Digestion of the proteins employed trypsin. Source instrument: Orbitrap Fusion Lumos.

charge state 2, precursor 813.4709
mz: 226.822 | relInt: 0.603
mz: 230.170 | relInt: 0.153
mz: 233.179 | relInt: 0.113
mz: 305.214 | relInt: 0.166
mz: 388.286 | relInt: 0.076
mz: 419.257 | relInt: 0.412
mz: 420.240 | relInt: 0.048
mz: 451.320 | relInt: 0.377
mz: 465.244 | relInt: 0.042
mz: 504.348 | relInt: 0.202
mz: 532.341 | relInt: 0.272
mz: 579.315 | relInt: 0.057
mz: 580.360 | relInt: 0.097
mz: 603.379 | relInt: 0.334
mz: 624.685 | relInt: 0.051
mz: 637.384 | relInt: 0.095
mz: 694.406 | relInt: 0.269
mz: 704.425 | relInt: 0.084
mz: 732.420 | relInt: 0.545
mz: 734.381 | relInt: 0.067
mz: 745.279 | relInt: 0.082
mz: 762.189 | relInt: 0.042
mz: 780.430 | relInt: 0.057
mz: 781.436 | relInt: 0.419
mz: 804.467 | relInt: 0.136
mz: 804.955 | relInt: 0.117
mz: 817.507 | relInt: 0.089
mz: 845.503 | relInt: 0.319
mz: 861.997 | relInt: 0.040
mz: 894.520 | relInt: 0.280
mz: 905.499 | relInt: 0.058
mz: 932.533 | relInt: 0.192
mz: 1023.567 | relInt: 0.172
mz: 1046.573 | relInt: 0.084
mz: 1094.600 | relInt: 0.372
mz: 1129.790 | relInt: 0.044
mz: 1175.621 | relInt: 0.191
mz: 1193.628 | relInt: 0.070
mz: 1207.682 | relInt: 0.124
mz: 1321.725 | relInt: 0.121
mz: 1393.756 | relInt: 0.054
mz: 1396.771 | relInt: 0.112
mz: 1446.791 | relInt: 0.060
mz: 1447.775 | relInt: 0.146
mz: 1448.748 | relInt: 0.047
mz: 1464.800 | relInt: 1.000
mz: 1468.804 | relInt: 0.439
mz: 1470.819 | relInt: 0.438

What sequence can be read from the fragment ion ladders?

Precursor: m/z 813.4709; charge: 2+; neutral mass: 1624.927 Da.

y ions: C-terminus first, starting mass water plus a proton (19.018):
y1 451.320: +432.302 = K(+304.21)
y2 580.360: +129.040 = E
y3 637.384: +57.024 = G
y4 694.406: +57.022 = G
y5 781.436: +87.030 = S
y6 894.520: +113.084 = L/I
y7 1023.567: +129.047 = E
y8 1094.600: +71.033 = A
y9 1207.682: +113.082 = L/I
Going from the last y ion to the whole peptide (MH+): 418.25 = N with the terminal +304.21

The b series is read from the N-terminus and starts from a proton (1.007):
b1 419.257: +418.250 = N with the terminal +304.21
b2 532.341: +113.084 = L/I
b3 603.379: +71.038 = A
b4 732.420: +129.041 = E
b5 845.503: +113.083 = L/I
b6 932.533: +87.030 = S
b(n) 1046.573: +114.040 = maybe N, or G + G
b(n) 1175.621: +129.048 = E
Taking water and the last b ion from MH+ leaves 432.30 = K(+304.21)

The matched sequence, [+304.2071]-NIAELSGGEK[+304.2071], has a theoretical mass of 1624.928 Da. Caveat: nothing in these steps tells L from I.

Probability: 99%
Peak identities: 305.214 -> whole tag; 419.257 -> b1; 451.320 -> y1; 504.348 -> a2; 532.341 -> b2; 580.360 -> y2; 603.379 -> b3; 637.384 -> y3; 694.406 -> y4; 704.425 -> a4; 732.420 -> b4; 781.436 -> y5; 804.467 -> precursor-H2O²⁺; 804.955 -> precursor-NH3²⁺; 817.507 -> a5; 845.503 -> b5; 894.520 -> y6; 932.533 -> b6; 1023.567 -> y7; 1046.573 -> b8; 1094.600 -> y8; 1175.621 -> b9; 1207.682 -> y9